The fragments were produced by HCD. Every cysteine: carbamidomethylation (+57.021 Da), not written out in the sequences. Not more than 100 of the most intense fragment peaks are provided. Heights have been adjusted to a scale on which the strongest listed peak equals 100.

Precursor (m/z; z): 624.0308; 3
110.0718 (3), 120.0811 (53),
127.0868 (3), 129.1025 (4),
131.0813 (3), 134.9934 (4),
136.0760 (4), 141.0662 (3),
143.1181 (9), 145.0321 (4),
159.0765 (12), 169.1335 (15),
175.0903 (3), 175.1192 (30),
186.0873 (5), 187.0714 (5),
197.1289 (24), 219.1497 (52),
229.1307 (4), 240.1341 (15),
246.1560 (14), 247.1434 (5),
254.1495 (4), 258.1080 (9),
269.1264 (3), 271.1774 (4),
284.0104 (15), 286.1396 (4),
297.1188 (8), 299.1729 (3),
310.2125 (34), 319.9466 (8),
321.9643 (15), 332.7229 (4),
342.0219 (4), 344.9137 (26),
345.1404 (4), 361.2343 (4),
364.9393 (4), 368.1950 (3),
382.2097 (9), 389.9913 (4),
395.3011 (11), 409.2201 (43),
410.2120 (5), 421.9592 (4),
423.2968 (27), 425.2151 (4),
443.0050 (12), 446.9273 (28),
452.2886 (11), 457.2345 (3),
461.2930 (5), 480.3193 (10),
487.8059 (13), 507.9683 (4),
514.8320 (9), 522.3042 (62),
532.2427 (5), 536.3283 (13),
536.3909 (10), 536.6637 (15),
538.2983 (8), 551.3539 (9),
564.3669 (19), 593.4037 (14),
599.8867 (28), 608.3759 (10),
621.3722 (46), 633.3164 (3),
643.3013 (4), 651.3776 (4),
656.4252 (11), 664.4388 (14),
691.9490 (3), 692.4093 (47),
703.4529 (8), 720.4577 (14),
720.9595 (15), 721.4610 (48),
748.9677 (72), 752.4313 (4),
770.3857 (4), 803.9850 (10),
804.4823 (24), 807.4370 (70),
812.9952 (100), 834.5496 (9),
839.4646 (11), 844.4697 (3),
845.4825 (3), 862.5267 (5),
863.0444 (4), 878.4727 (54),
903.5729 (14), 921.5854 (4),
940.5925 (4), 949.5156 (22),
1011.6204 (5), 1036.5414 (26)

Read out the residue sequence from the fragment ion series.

The 3+ precursor ion, m/z 624.0308, has neutral mass 1869.071 Da.

y series read C-terminus first; origin at water plus a proton (19.018):
y1 175.1192: +156.1014 = R
y2 246.1560: +71.0368 = A
y3 409.2201: +163.0641 = Y
y4 522.3042: +113.0841 = L/I
y5 621.3722: +99.0680 = V
y6 692.4093: +71.0371 = A
y7 807.4370: +115.0277 = D
y8 878.4727: +71.0357 = A
y9 949.5156: +71.0429 = A
y10 1036.5414: +87.0258 = S
From the last y ion to the intact peptide (MH+): 833.54 = a stretch that the mass alone does not identify

Take a proton (1.007) as the start and read the b series from the N-terminus:
b2 197.1289: +196.1216 = a gap that fits P + V (order open)
b3 310.2125: +113.0836 = L/I
b4 423.2968: +113.0843 = L/I
b6 593.4037: +170.1069 = a gap that fits A + V, or G + L/I (order open)
b7 664.4388: +71.0351 = A
b8 721.4610: +57.0222 = G
b9 834.5496: +113.0886 = L/I
b10 921.5854: +87.0358 = S

These singly charged ions give only part of the sequence: {196.1216}LL{170.1069}AGLSAADAVLYAR. Mass does not tell L from I, so L stands for either.

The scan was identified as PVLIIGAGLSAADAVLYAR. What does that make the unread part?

- PV: calculated 196.121, observed 196.1216
- IG: calculated 170.106, observed 170.1069
The whole peptide comes to 1869.072 Da, against 1869.071 measured.

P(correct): 99%
Peak assignments: {"131.0813": "SA-28 internal", "136.0760": "imm Y", "141.0662": "SA-18 internal", "159.0765": "SA internal", "169.1335": "a(2)", "175.1192": "y(1)", "186.0873": "GAG internal", "187.0714": "AD internal", "197.1289": "b(2)", "229.1307": "y(2)-17", "246.1560": "y(2)", "258.1080": "AAD internal", "286.1396": "DAV internal", "299.1729": "IGAG internal", "310.2125": "b(3)", "345.1404": "SAAD internal", "395.3011": "a(4)", "409.2201": "y(3)", "423.2968": "b(4)", "522.3042": "y(4)", "593.4037": "b(6)", "621.3722": "y(5)", "664.4388": "b(7)", "692.4093": "y(6)", "703.4529": "b(8)-18", "721.4610": "b(8)", "807.4370": "y(7)", "834.5496": "b(9)", "878.4727": "y(8)", "903.5729": "b(10)-18", "921.5854": "b(10)", "949.5156": "y(9)", "1036.5414": "y(10)"}